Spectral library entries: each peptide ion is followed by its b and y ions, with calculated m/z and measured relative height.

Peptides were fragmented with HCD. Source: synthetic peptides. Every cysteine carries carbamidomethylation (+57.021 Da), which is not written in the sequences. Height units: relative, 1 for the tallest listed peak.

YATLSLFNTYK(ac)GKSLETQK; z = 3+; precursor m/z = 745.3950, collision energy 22
mz[147.11]=0.02 y1;
mz[235.11]=0.19 b2;
mz[336.16]=0.12 b3;
mz[449.24]=0.04 b4;
mz[530.80]=0.01 y9++;
mz[536.27]=0.01 b5;
mz[612.34]=0.01 y10++;
mz[649.36]=0.01 b6;
mz[662.86]=0.03 y11++;
mz[705.38]=0.02 y6;
mz[719.88]=0.12 y12++;
mz[765.40]=0.01 b13++;
mz[793.41]=0.35 y13++;
mz[849.96]=0.27 y14++;
mz[893.47]=1.00 y15++;
mz[950.01]=0.38 y16++;
mz[1000.54]=0.78 y17++;
mz[1036.06]=0.13 y18++

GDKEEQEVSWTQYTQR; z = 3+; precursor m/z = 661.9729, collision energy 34
mz[173.06]=0.02 b2;
mz[175.12]=0.29 y1;
mz[301.15]=0.05 b3;
mz[303.18]=0.15 y2;
mz[344.15]=0.02 b6++;
mz[404.23]=0.42 y3;
mz[408.67]=0.02 b7++;
mz[430.19]=0.13 b4;
mz[559.24]=0.15 b5;
mz[567.29]=0.83 y4;
mz[687.29]=0.17 b6;
mz[695.35]=0.78 y5;
mz[709.32]=0.02 b12++;
mz[796.39]=1.00 y6;
mz[816.34]=0.36 b7;
mz[915.41]=0.12 b8;
mz[982.47]=0.32 y7;
mz[1002.44]=0.12 b9;
mz[1069.51]=0.55 y8;
mz[1168.57]=0.05 y9

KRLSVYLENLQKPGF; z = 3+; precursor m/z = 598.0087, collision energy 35
mz[166.09]=0.16 y1;
mz[223.11]=0.08 y2;
mz[285.20]=0.05 b2;
mz[292.70]=0.04 b5++;
mz[320.16]=1.00 y3;
mz[345.20]=0.05 y6++;
mz[374.23]=0.16 b6++;
mz[398.29]=0.03 b3;
mz[430.77]=0.16 b7++;
mz[448.26]=0.69 y4;
mz[485.32]=0.09 b4;
mz[495.29]=0.13 b8++;
mz[552.31]=0.14 b9++;
mz[576.31]=0.31 y5;
mz[584.39]=0.42 b5;
mz[608.86]=0.07 b10++;
mz[654.35]=0.03 y11++;
mz[689.40]=0.16 y6;
mz[747.45]=0.85 b6;
mz[803.44]=0.23 y7;
mz[860.54]=0.31 b7;
mz[932.48]=0.12 y8;
mz[989.58]=0.23 b8;
mz[1103.62]=0.13 b9

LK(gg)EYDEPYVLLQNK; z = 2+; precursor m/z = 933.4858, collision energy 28
mz[147.11]=0.06 y1;
mz[261.16]=0.35 y2;
mz[356.23]=0.51 b2;
mz[389.21]=0.36 y3;
mz[485.27]=0.52 b3;
mz[502.30]=0.66 y4;
mz[615.38]=0.68 y5;
mz[626.30]=0.04 b9++;
mz[648.34]=0.15 b4;
mz[682.84]=0.04 b10++;
mz[714.45]=0.19 y6;
mz[763.36]=0.22 b5;
mz[876.94]=0.46 y13++;
mz[892.40]=0.35 b6;
mz[974.57]=0.98 y8;
mz[1103.61]=0.35 y9;
mz[1152.52]=0.13 b8;
mz[1218.64]=0.47 y10;
mz[1251.59]=0.37 b9;
mz[1364.67]=0.29 b10;
mz[1381.70]=0.59 y11;
mz[1477.76]=0.16 b11;
mz[1510.74]=1.00 y12;
mz[1605.82]=0.06 b12

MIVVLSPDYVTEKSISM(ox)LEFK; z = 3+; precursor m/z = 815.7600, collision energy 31
mz[147.11]=0.09 y1;
mz[245.13]=1.00 b2;
mz[294.18]=0.20 y2;
mz[344.20]=0.63 b3;
mz[423.22]=0.06 y3;
mz[443.27]=0.21 b4;
mz[536.31]=0.04 y4;
mz[556.35]=0.04 b5;
mz[664.84]=0.02 y11++;
mz[683.34]=0.02 y5;
mz[714.38]=0.02 y12++;
mz[770.38]=0.10 y6;
mz[795.91]=0.09 y13++;
mz[853.42]=0.01 y14++;
mz[883.46]=0.04 y7;
mz[901.95]=0.36 y15++;
mz[945.46]=0.33 y16++;
mz[970.49]=0.32 y8;
mz[1002.01]=0.23 y17++;
mz[1051.54]=0.15 y18++;
mz[1098.59]=0.06 y9;
mz[1101.07]=0.12 y19++;
mz[1227.63]=0.04 y10;
mz[1328.68]=0.12 y11;
mz[1427.74]=0.02 y12

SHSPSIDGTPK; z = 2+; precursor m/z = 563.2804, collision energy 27
mz[225.10]=1.00 b2;
mz[244.17]=0.19 y2;
mz[312.13]=0.49 b3;
mz[402.23]=0.09 y4;
mz[451.23]=0.01 y9++;
mz[517.26]=0.02 y5;
mz[519.76]=0.10 y10++;
mz[717.38]=0.02 y7;
mz[724.33]=0.05 b7;
mz[814.43]=0.60 y8;
mz[882.40]=0.05 b9;
mz[901.46]=0.64 y9

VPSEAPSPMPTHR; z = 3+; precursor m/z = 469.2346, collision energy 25
mz[175.12]=0.05 y1;
mz[197.13]=0.05 b2;
mz[255.64]=0.32 y4++;
mz[369.69]=0.15 y6++;
mz[413.23]=0.06 y3;
mz[461.73]=0.04 y8++;
mz[484.24]=0.11 b5;
mz[510.28]=1.00 y4;
mz[605.29]=0.06 y11++;
mz[641.32]=0.08 y5;
mz[653.81]=0.10 y12++;
mz[668.33]=0.43 b7;
mz[738.37]=0.10 y6;
mz[896.42]=0.05 b9;
mz[922.46]=0.04 y8;
mz[993.49]=0.03 y9